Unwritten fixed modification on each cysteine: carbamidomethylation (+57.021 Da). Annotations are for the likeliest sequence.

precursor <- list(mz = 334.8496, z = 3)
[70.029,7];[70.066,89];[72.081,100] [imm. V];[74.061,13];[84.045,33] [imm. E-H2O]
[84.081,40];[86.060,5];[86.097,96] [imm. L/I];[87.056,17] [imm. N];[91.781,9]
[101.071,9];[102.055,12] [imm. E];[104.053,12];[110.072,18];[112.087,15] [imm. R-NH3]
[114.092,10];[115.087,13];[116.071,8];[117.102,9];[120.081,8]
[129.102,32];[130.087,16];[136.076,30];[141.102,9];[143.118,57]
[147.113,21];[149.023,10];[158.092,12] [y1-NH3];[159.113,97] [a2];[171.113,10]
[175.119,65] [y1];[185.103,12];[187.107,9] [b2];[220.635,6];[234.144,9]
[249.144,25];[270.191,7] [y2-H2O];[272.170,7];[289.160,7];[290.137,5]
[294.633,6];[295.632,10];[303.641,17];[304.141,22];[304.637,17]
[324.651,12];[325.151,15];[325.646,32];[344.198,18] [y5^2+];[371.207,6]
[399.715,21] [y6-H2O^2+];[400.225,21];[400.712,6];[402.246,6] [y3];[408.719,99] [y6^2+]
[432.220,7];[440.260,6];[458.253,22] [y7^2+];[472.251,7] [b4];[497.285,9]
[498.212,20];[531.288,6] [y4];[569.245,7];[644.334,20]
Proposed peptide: SVERENIR
ID confidence: near certain
Mods: none; Matched intensity: 46%; Cleavages seen: 6 of 7; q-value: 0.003; Protein: Protein FAM136A (Fam136a, Q9CR98); Protein's organism: Mus musculus; Order not shown by the fragments: N6-I7

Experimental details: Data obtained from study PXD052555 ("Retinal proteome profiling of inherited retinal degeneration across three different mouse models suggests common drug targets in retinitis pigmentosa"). Species: Mus musculus. Recorded for this sample: material: retina; genotype: Pde6b rd10 homozygous; health: retinitis pigmentosa model; time: postnatal day 38; setting: dark rearing to postnatal day 28, then cyclic light rearing for 9 days; sex: female. Protein digestion was performed with trypsin. The mass spectrometer used was Q Exactive, with HCD as the fragmentation method.